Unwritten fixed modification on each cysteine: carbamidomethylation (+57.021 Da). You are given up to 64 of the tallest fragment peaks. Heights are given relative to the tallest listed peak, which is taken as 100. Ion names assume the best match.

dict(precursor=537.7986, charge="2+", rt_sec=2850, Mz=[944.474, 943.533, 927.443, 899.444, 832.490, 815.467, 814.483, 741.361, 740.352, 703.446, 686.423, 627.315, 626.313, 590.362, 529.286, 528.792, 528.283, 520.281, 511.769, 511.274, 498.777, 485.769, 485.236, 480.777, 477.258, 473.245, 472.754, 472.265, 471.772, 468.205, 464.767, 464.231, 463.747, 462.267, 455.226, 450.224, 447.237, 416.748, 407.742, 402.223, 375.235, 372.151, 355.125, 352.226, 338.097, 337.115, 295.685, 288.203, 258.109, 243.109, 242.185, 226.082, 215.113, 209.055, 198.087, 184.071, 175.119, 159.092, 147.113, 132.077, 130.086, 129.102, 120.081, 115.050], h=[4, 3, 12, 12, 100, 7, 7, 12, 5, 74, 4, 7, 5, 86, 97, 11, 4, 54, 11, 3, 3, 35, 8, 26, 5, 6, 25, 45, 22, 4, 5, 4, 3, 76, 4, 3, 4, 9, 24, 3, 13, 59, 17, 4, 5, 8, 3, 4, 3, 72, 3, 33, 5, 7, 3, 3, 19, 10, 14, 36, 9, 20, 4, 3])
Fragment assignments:
m/z 832.490: y7
m/z 529.286: p-NH3 2+
m/z 590.362: y5
m/z 462.267: y4
m/z 703.446: y6
m/z 243.109: b2
m/z 372.151: b3
m/z 472.265: y8-NH3 2+
m/z 226.082: b2-NH3
m/z 480.777: y8 2+
m/z 407.742: y7-H2O 2+
m/z 471.772: y8-H2O 2+
m/z 175.119: y1
m/z 355.125: b3-NH3
m/z 375.235: y3
m/z 528.792: p-H2O 2+
m/z 416.748: y7 2+
m/z 485.236: b4
m/z 814.483: y7-H2O
m/z 815.467: y7-NH3
m/z 215.113: a2
m/z 288.203: y2
m/z 352.226: y6 2+
m/z 468.205: b4-NH3
m/z 686.423: y6-NH3
m/z 258.109: int QE
m/z 295.685: y5 2+
m/z 242.185: int IK
Interpretation: NQEIKSSLR (prob. 0.99)
Mods: none
Calculated monoisotopic mass: 1073.5829 Da
Backbone bonds with an ion: 8 of 8
Observed mass: 1073.583 Da
Order taken from the database: none

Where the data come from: The sample: run type: standard. Fragmentation: HCD. The sample consists of synthetic peptides.